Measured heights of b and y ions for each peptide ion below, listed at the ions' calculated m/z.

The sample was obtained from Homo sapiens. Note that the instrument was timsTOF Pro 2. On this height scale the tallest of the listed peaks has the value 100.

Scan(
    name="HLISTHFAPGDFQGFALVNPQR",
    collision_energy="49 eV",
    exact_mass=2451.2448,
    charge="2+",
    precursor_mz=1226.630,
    mz=np.array([613.342, 689.373, 797.463, 907.478, 1176.580, 1276.680, 1545.781]),
    int=np.array([100, 22, 22, 53, 82, 51, 22]),
    label=["y5", "b6", "y7", "b8", "b11", "y11", "y14"]
)

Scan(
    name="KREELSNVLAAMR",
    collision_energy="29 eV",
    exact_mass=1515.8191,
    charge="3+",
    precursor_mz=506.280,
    mz=np.array([377.197, 414.246, 429.227, 448.234, 478.762, 543.289, 561.318, 656.373, 660.386, 694.869, 743.405, 774.429, 857.448, 861.461, 956.516]),
    int=np.array([33, 17, 33, 100, 23, 40, 91, 10, 11, 5, 29, 27, 30, 13, 19]),
    label=["y3", "b3", "b7++", "y4", "b8++", "b4", "y5", "b5", "y6", "y12++", "b6", "y7", "b7", "y8", "b8"]
)

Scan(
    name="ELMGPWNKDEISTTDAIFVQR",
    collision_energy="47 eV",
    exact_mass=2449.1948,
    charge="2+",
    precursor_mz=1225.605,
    mz=np.array([549.314, 733.436, 956.466, 1250.674, 1400.651, 1622.838]),
    int=np.array([100, 19, 46, 33, 53, 33]),
    label=["y4", "y6", "b8", "y11", "b12", "y14"]
)

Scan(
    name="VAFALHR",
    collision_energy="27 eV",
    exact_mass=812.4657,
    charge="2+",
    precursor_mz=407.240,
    mz=np.array([312.178, 318.181, 425.262, 496.299, 643.367, 714.405]),
    int=np.array([18, 31, 76, 26, 72, 100]),
    label=["y2", "b3", "y3", "y4", "y5", "y6"]
)

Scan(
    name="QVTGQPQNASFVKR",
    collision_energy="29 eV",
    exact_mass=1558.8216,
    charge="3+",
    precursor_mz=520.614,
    mz=np.array([514.262, 523.791, 549.351, 636.383, 707.420, 821.463, 949.521, 1046.574]),
    int=np.array([35, 90, 100, 37, 21, 74, 59, 31]),
    label=["b5", "y9++", "y4", "y5", "y6", "y7", "y8", "y9"]
)

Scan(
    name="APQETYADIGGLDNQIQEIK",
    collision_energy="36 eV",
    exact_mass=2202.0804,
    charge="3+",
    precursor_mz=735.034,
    mz=np.array([260.197, 389.239, 426.198, 517.298, 527.246, 579.312, 607.822, 630.382, 690.309, 758.441, 761.346, 872.484, 876.373, 889.452, 987.511, 989.457, 1046.479, 1100.595, 1103.500, 1157.616, 1214.638, 1216.584, 1331.611, 1445.654, 1573.713]),
    int=np.array([32, 36, 74, 67, 76, 39, 100, 67, 20, 30, 91, 64, 59, 30, 92, 70, 33, 56, 17, 38, 17, 71, 15, 48, 45]),
    label=["y2", "y3", "b4", "y4", "b5", "y10++", "y11++", "y5", "b6", "y6", "b7", "y7", "b8", "y16++", "y8", "b9", "b10", "y9", "b11", "y10", "y11", "b12", "b13", "b14", "b15"]
)